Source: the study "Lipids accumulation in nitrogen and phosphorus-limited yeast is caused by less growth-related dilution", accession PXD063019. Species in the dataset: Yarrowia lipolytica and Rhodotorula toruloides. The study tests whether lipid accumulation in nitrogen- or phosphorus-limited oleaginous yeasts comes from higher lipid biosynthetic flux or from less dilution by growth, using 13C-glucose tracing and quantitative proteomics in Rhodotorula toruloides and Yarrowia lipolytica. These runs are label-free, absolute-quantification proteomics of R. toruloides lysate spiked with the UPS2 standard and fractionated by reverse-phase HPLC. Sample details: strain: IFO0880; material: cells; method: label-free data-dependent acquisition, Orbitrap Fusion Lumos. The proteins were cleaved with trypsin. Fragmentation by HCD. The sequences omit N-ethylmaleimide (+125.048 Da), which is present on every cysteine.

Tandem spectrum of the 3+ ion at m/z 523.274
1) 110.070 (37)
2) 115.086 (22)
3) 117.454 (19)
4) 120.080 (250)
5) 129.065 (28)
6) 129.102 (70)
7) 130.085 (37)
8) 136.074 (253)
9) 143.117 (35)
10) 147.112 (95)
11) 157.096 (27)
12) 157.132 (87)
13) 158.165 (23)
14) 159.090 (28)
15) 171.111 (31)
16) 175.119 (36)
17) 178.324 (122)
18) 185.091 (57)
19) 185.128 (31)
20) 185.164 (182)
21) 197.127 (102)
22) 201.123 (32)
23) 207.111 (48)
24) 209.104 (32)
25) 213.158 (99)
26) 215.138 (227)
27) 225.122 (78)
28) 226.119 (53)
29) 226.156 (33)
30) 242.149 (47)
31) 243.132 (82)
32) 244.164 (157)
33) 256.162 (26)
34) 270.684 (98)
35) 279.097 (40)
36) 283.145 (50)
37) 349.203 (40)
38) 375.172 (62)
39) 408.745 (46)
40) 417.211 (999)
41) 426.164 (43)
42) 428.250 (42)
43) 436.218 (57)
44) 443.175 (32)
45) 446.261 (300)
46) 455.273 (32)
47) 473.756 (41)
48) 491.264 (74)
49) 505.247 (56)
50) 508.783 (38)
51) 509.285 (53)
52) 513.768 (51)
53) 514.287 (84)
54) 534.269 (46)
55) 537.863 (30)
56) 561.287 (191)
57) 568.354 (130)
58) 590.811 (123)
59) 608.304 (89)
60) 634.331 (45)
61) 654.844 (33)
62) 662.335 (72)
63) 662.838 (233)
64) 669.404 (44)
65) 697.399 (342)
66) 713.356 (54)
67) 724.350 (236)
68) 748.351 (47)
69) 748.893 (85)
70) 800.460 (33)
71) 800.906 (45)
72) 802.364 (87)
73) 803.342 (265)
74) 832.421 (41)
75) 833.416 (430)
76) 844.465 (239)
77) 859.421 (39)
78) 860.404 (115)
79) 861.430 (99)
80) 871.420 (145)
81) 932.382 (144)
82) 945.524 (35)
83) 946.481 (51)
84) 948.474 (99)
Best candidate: AGVRALEFYDPTTK (99%)
Modifications: none; Formula: C71H110N18O22; Explained intensity: 33%; Observed mass: 1566.800 Da; Order not fixed by the main ion series: V3-A5
Explained peaks: 120.080 immonium F, 129.065 b2, 129.102 y1-H2O, 130.085 y1-NH3, 136.074 immonium Y, 147.112 y1, 349.203 y3, 426.164 int(FYD), 428.250 y4-H2O, 436.218 y7 2+, 446.261 y4, 455.273 b5, 561.287 y5, 568.354 b6, 662.335 y11-NH3 2+, 669.404 a7, 697.399 b7, 724.350 y6, 748.893 y13 2+, 844.465 b8, 871.420 y7